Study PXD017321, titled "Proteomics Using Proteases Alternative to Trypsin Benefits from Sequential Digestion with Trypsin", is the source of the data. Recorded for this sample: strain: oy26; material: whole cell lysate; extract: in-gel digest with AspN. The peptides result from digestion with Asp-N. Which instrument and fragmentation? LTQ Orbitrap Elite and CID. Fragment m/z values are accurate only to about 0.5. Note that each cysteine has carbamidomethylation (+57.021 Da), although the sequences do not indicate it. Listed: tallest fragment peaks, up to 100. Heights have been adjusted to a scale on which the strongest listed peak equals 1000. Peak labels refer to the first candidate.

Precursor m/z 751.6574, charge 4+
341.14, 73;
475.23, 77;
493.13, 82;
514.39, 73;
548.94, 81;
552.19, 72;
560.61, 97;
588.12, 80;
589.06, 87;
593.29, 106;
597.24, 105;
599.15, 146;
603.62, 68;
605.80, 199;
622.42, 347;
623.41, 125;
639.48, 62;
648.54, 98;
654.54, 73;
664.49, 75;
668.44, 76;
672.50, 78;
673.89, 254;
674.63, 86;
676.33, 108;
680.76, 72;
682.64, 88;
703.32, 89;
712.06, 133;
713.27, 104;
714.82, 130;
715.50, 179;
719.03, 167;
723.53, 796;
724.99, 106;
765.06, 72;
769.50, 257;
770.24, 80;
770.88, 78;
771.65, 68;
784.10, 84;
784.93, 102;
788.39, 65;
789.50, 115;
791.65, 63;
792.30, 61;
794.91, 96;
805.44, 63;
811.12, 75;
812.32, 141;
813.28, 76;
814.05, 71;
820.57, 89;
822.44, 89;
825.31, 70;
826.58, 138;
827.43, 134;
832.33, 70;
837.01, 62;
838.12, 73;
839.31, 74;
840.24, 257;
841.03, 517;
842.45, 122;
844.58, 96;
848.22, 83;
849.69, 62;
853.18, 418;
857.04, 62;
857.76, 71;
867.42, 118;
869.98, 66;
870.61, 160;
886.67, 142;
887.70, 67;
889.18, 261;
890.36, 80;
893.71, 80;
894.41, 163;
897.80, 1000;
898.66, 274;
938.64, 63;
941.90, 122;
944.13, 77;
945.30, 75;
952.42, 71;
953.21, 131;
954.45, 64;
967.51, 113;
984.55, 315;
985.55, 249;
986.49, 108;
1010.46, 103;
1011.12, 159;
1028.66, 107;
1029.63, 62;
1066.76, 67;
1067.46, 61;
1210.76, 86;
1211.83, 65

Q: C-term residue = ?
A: Arginine [R].

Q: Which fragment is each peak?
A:
y5	622.42
y6 +F	769.50
y7 +T	870.61
y10 +PEN	1210.76
b8	826.58
b15^2	784.10
b17^2 +IN	897.80
b10-NH3 or y8-NH3	967.51
y8 or b10	984.55
y17^2 or b19^2	1010.46
y5 13C	623.41
y10 13C	1211.83

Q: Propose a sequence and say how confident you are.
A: DGERLVGVSAKRQAVINPENTFFATKR (confidence 99%)

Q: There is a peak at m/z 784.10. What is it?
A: m/z 784.10 is b15^2: the first 15 residues (DGERLVGVSAKRQAV), charge 2+.

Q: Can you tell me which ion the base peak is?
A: The ion b17^2 gives the peak at m/z 897.80; it corresponds to the first 17 residues (DGERLVGVSAKRQAVIN), charge 2+.

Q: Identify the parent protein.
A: Iron-sulfur cluster biogenesis chaperone, mitochondrial (ssc1, P22774), residues 93 to 119.

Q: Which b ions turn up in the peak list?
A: b8, b15 and b17.